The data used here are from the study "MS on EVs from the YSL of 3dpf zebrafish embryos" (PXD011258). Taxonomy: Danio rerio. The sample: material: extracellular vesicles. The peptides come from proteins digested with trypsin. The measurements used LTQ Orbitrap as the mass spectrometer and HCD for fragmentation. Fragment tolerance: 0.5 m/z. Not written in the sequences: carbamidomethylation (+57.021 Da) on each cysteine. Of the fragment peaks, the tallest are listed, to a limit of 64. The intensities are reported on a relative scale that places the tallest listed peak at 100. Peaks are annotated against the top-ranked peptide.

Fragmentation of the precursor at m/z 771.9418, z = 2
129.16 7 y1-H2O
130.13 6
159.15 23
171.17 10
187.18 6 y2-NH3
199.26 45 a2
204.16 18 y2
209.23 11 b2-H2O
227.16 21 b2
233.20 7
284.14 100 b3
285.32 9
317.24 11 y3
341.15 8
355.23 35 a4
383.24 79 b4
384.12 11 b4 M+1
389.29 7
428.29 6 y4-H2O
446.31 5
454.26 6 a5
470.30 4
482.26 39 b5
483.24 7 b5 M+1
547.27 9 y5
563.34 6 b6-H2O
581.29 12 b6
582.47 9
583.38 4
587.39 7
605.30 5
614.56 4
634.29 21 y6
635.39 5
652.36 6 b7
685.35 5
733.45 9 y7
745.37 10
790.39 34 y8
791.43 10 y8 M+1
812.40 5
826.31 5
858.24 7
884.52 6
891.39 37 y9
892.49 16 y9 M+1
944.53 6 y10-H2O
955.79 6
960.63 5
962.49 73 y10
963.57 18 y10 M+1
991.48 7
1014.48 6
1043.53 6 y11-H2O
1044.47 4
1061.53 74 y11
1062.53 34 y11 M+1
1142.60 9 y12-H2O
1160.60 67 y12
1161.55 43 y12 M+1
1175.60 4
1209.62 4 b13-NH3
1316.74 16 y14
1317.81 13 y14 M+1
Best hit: [Acetyl]-AIGVVVATGVSTEIGK 85%
Cleavages seen: 12 of 15
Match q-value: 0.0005
From protein: Calcium-transporting ATPase (atp2a1, Q642Z0)
Position in protein: 219-234
Organism: Danio rerio
Precursor neutral mass: 1541.869 Da
Residues whose order the peaks leave open: A1-I2, T12-E13, G15-K16